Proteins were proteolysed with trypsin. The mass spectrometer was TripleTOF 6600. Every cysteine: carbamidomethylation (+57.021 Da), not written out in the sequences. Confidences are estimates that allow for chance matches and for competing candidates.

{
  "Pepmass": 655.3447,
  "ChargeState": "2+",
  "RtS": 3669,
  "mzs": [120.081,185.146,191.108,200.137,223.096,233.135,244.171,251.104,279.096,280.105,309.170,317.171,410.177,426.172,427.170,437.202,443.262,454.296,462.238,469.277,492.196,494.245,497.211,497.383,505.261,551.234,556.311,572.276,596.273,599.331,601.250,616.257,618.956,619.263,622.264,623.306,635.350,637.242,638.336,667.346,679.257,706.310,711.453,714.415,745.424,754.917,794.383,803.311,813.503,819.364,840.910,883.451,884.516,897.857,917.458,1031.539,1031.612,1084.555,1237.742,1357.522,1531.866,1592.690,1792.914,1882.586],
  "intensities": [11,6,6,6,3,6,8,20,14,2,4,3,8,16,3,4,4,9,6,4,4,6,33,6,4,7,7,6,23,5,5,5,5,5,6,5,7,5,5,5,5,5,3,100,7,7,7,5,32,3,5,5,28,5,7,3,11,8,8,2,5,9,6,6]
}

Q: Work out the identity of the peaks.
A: {"imm(F)": 120.081, "a2": 251.104, "b2": 279.096, "b3": 426.172, "y4": 454.296, "b4": 497.211, "b5": 596.273, "y6": 714.415, "y7": 813.503, "y8": 884.516, "y9": 1031.612}

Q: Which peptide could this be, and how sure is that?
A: DYFAVPYPLPK [very strong]

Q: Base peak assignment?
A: The signal at m/z 714.415 is annotated y6: the last 6 residues (PYPLPK), charge 1+.

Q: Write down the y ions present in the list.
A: y4, y6, y7, y8 and y9.

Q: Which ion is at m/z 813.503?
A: mz=813.503; ion=y7; description=the last 7 residues (VPYPLPK), charge 1+

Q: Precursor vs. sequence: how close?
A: By calculation the m/z is 655.3450, which means an error of -0.4 ppm.